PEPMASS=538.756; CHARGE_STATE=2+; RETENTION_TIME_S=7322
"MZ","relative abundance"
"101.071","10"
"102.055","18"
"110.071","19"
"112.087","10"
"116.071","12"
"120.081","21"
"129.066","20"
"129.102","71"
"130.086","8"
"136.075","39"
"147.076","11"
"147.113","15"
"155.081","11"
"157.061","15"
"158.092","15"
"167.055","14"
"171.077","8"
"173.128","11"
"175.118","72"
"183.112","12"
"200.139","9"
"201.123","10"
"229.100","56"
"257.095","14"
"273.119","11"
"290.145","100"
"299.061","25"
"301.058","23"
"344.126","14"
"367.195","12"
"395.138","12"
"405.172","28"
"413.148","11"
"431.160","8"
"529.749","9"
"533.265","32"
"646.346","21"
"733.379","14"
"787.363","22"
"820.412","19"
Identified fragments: y_1 +R at 175.118 | y_2 +D at 290.145 | y_3 +D at 405.172 | y_4 +K at 533.265 | y_5 +L at 646.346 | y_6 +S at 733.379 | y_6^2 at 367.195 | y_7 +S at 820.412 | b_2 +C[Pyro-carbamidomethyl]L at 257.095 | b_3 +S at 344.126 | b_4 +S at 431.160 | b_7 +LKD at 787.363 | y_1-17 at 158.092 | y_2-17 at 273.119 | b_4-18 at 413.148 | a_2 at 229.100 | parent-18^2 at 529.749 | internal LS-28 at 173.128 | internal LS-18 at 183.112 | internal LS at 201.123 | imm R-17 at 112.087
Assignment: C[Pyro-carbamidomethyl]LSSLKDDR (0.75)

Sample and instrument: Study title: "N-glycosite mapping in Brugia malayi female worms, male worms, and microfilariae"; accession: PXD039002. Organism: Brugia malayi. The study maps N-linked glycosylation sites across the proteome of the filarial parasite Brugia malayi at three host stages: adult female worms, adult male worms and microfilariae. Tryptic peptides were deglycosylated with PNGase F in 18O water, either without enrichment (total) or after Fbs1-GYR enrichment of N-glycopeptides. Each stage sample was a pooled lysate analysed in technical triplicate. Sample details: material: whole worms; time: adult male; treatment: PNGase F deglycosylation in 18O water; extract: total tryptic peptides (no enrichment). Enzyme used for proteolysis: trypsin. Acquisition was done on Q Exactive.